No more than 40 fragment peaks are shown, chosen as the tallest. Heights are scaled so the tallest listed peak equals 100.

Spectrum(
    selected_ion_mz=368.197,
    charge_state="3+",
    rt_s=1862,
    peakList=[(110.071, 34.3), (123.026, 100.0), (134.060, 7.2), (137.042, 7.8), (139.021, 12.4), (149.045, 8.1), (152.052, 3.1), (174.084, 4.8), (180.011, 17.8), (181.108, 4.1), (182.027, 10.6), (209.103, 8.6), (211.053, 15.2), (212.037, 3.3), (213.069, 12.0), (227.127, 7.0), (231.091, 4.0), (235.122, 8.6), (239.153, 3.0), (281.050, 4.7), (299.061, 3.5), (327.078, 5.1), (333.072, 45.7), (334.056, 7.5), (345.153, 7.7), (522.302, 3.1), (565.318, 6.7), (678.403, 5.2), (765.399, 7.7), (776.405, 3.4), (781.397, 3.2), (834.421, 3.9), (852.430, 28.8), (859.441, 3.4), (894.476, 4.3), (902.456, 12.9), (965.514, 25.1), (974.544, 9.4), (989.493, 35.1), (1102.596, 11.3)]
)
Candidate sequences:
1. HATDRFRSL: confident
Chemical formula: C47H75N17O14; Monoisotopic mass: 1101.5679 Da; Matched intensity: 17%; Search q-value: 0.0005; Protein's organism: Homo sapiens
Fragment ions: 522.302 is y4, 678.403 is y5, 894.476 is y7, 965.514 is y8, 209.103 is b2, 776.405 is y6-NH3, 181.108 is a2, 110.071 is immonium H

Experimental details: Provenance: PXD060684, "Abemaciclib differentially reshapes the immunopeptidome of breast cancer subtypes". Sample source (organism): Homo sapiens. Conditions of this sample: strain: CAMA-1; material: cell line; health: breast adenocarcinoma (HR+); treatment: abemaciclib. The peptides under study were measured in the absence of a protease digestion step. Measurements were performed with LTQ FT as the instrument.